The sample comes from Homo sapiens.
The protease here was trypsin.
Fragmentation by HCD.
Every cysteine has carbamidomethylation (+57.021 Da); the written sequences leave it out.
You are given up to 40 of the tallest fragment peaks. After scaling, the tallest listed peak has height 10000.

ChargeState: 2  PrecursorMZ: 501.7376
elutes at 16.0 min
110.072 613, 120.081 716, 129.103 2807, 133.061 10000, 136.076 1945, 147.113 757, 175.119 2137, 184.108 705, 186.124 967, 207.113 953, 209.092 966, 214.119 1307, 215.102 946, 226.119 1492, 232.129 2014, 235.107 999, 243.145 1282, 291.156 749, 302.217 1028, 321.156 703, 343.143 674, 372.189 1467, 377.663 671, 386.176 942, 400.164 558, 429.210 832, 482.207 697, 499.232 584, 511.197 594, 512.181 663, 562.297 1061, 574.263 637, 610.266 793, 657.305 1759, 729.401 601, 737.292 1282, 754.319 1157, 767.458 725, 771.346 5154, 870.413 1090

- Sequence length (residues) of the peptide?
  Peptide length = 9 residues.

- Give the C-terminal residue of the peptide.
  N (asparagine).

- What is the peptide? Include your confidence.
  #1 NKEGPMNVN, probability 99%

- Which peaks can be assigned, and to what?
  - y1 +N, 133.061
- y2 +V, 232.129
- y5 +PMN, 574.263
- b2 +NK, 243.145
- b3 +E, 372.189
- b4 +G, 429.210
- b6 +PM, 657.305
- b7 +N, 771.346
- b7²⁺, 386.176
- b8 +V, 870.413
- y2-H2O, 214.119
- y2-NH3, 215.102
- b2-NH3, 226.119
- b7-NH3, 754.319
- b7-NH3²⁺, 377.663
- internal-PMN, 343.143
- internal-GPMN, 400.164

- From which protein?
  Myeloid cell nuclear differentiation antigen (MNDA, P41218), residues 399 to 407.

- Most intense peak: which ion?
  m/z 133.061 is y1: the last residue (N), charge 1+.

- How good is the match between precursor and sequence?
  Error +0.6 ppm vs. calculated m/z 501.7373.